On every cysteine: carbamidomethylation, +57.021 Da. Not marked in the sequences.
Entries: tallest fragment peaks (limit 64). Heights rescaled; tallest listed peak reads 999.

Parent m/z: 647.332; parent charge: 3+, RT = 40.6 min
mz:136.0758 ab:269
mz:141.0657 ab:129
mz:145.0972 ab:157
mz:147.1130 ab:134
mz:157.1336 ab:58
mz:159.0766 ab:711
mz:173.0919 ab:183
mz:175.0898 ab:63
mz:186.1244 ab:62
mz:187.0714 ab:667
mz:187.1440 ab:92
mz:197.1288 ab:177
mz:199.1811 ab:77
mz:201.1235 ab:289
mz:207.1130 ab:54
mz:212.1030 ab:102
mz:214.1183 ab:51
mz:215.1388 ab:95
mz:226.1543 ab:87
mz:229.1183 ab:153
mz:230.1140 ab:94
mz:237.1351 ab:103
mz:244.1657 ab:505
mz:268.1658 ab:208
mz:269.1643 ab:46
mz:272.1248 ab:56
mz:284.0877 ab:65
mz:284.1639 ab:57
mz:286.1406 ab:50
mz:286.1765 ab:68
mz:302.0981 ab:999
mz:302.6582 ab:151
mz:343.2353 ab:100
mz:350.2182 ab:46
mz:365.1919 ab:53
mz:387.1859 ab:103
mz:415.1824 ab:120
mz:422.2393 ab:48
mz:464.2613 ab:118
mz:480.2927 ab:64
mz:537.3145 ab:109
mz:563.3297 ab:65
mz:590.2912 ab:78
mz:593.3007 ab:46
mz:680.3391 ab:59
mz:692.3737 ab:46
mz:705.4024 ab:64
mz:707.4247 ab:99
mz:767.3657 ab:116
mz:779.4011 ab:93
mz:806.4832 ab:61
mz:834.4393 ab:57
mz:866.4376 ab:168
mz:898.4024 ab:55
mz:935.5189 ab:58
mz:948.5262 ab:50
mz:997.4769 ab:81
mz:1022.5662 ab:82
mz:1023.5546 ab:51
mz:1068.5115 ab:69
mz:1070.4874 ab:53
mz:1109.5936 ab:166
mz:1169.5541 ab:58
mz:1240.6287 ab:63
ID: DADIITAMSSEVNIHVPK
Confidence: 99%
Alternative assignments: -
PTMs: none; Formula: C83H138N22O29S; Calculated monoisotopic mass: 1938.9721 Da; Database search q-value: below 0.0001; Protein match: Adenylyl cyclase-associated protein (EmuJ_000897100, A0A068YG57); Position in protein: 406-423; Precursor neutral mass: 1938.974 Da; Order not shown by the fragments: D1-A2, I5-A7, S10-E11, N13-I14
Peak assignments: internal TA-CO (145.0972); y1 (147.1130); a2 (159.0766); internal TA (173.0919); internal VN-CO (186.1244); b2 (187.0714); internal IT-CO (187.1440); internal VP (197.1288); internal DI-CO (201.1235); internal VN (214.1183); internal IT (215.1388); y2-H2O (226.1543); internal DI (229.1183); internal HV (237.1351); y2 (244.1657); internal ITA-H2O (268.1658); b3-H2O (284.0877); internal ITA (286.1765); b3 (302.0981); y3 (343.2353); internal IHV (350.2182); internal NIH (365.1919); a4 (387.1859); b4 (415.1824); internal VNIH (464.2613); y4 (480.2927); y6 (707.4247); y7 (806.4832); y9 (1022.5662); y10 (1109.5936); y11 (1240.6287)

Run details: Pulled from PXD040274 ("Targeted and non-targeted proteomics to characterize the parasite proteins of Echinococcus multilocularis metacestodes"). The material is from Echinococcus multilocularis. Sample details: material: metacestode vesicle tissue; method: nanoLC C18, Q Exactive, data-dependent label-free. The sample was digested using trypsin. MS/MS fragmentation: HCD.